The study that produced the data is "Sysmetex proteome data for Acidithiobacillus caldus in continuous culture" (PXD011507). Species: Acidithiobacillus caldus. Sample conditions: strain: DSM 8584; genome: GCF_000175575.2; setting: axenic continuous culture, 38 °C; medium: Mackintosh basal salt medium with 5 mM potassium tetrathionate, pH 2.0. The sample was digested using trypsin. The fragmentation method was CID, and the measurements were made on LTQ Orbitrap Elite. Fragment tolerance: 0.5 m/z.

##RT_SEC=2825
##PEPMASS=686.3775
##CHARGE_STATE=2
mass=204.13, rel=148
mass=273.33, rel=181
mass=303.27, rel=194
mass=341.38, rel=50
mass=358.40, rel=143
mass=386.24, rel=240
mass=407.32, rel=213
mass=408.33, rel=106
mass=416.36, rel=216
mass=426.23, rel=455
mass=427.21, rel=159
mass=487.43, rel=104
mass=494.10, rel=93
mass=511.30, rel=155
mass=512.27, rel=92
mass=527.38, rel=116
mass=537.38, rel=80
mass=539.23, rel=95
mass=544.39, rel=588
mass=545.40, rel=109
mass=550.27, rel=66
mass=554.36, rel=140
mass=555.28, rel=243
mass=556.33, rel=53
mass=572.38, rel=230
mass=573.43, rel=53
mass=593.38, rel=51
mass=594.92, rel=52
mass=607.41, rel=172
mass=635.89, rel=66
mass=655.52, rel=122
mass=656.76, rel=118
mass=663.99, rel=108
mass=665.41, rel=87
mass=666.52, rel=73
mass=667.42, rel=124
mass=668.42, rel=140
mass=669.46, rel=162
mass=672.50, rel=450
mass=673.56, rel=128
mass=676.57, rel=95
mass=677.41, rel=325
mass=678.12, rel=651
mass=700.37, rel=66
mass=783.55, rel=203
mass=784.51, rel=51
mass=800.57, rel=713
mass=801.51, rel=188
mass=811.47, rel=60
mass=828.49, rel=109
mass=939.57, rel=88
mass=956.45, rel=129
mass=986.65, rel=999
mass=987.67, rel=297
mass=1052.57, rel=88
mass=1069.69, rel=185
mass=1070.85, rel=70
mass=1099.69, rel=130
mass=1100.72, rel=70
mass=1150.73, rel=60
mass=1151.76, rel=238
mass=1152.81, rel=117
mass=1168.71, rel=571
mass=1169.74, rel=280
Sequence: TGNLWQQGALVGK
Probability: 0.99
Modified residues: none
Theoretical neutral mass: 1370.7306 Da
Mass error: +7.1 ppm
Backbone bonds with an ion: 11 of 12
Source protein: NAD(P)H dehydrogenase (quinone) (BAE27_12155, A0A1E7YKB1)
Residues: 95-107
Neutral mass: 1370.740 Da
Residues the ladder does not order: G12-K13
Peak labels:
- y9+, 986.65
- y8+, 800.57
- y6+, 544.39
- b11+, 1168.71
- y7+, 672.50
- p-H2O++, 677.41
- y9+ isotope, 987.67
- b11+ isotope, 1169.74
- b5-NH3+, 555.28
- b4+, 386.24
- b11-NH3+, 1151.76
- b5+, 572.38
- y4+, 416.36
- y8-NH3+, 783.55
- y3+, 303.27
- y8+ isotope, 801.51
- b10+, 1069.69
- y11++, 607.41
- y2+, 204.13
- b5-H2O+, 554.36
- y10+, 1099.69
- b9+, 956.45
- y7+ isotope, 673.56
- b11-NH3+ isotope, 1152.81
- y6-NH3+, 527.38
- y6+ isotope, 545.40
- b7+, 828.49
- y5+, 487.43
- y9++, 494.10
- b9-NH3+, 939.57
- b10-NH3+, 1052.57
- b10+ isotope, 1070.85
- y10+ isotope, 1100.72
- y12++, 635.89
- y10++, 550.27
- b6+, 700.37
- b7-NH3+, 811.47
- b11-H2O+, 1150.73
- b5+ isotope, 573.43
- b5-NH3+ isotope, 556.33
- y8-NH3+ isotope, 784.51